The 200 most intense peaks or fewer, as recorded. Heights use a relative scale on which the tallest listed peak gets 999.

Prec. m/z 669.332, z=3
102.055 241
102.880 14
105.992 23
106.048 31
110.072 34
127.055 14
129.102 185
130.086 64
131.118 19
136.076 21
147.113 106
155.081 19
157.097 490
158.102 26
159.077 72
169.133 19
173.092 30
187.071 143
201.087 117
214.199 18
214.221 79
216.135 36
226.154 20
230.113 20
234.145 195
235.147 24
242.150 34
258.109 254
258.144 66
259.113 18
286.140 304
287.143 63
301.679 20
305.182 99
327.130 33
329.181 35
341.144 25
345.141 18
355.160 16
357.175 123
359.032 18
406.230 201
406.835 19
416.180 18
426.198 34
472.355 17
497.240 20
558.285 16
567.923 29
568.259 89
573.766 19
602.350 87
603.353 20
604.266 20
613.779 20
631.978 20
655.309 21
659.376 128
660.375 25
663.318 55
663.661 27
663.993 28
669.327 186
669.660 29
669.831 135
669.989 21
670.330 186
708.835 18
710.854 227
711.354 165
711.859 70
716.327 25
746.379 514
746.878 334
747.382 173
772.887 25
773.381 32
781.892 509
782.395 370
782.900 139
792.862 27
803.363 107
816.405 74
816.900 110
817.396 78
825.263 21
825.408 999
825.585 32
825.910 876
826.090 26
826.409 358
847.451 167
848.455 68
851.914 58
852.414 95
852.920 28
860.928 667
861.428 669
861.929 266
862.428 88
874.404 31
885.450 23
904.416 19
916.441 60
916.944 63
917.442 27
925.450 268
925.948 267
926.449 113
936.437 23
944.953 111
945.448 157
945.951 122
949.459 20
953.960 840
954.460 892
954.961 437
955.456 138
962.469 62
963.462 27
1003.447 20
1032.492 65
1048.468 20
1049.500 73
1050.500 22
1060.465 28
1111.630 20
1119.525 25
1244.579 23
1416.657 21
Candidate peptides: {"VGEASAASRQSDTSGPVTASK": "99%"}
Modified residues: none | Formula: C80H136N26O34 | Share of listed intensity explained: 89% | Protein: Huntingtin (Htt, P42859) | Location: 1183-1203 | Neutral mass: 2004.974 Da
Peak annotations: 102.06 imm E, 129.10 a2, 130.09 y1-NH3, 147.11 y1, 155.08 internal GP, 157.10 b2, 158.10 b2 iso1, 159.08 internal AS, 173.09 internal TA, 187.07 internal GE, 201.09 internal EA, 216.14 y2-H2O, 230.11 internal ASA, 234.15 y2, 235.15 y2 iso1, 258.11 internal GEA, 258.14 a3, 259.11 internal GEA iso1, 286.14 b3, 287.14 b3 iso1, 301.68 y6++, 305.18 y3, 329.18 a4, 345.14 internal GEAS, 357.18 b4, 406.23 y4, 426.20 b5-H2O, 497.24 b6-H2O, 602.35 y6, 603.35 y6 iso1, 655.31 b8-H2O, 659.38 y7, 660.38 y7 iso1, 663.66 parent-NH3+++, 663.99 parent-NH3+++ iso1, 669.33 parent+++, 669.66 parent+++ iso1, 669.99 parent+++ iso2, 710.85 y14++, 711.35 y14++ iso1, 711.86 y14++ iso2, 746.38 y15++, 746.88 y15++ iso1, 747.38 y15++ iso2, 772.89 y16-H2O++, 773.38 y16-NH3++, 781.89 y16++, 782.40 y16++ iso1, 782.90 y16++ iso2, 816.41 y17-H2O++, 816.90 y17-NH3++, 817.40 y17-NH3++ iso1, 825.41 y17++, 825.91 y17++ iso1, 826.41 y17++ iso2, 847.45 y9, 848.46 y9 iso1, 851.91 y18-H2O++, 852.41 y18-NH3++, 852.92 y18-NH3++ iso1, 860.93 y18++, 861.43 y18++ iso1, 861.93 y18++ iso2, 862.43 y18++ iso3, 916.44 y19-H2O++, 916.94 y19-H2O++ iso1, 917.44 y19-H2O++ iso2, 925.45 y19++, 925.95 y19++ iso1, 926.45 y19++ iso2, 944.95 y20-H2O++, 945.45 y10-NH3, 953.96 y20++, 954.46 y20++ iso1, 954.96 y20++ iso2, 955.46 y20++ iso3, 962.47 y10, 1032.49 y11-NH3, 1049.50 y11, 1050.50 y11 iso1

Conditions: The sample was obtained from Mus musculus. Recorded for this sample: strain: C57BL/10J; extract: SDS lysate, MED FASP LysC and trypsin digest. Peptides were produced with trypsin as the protease. Acquired on Q Exactive HF with HCD.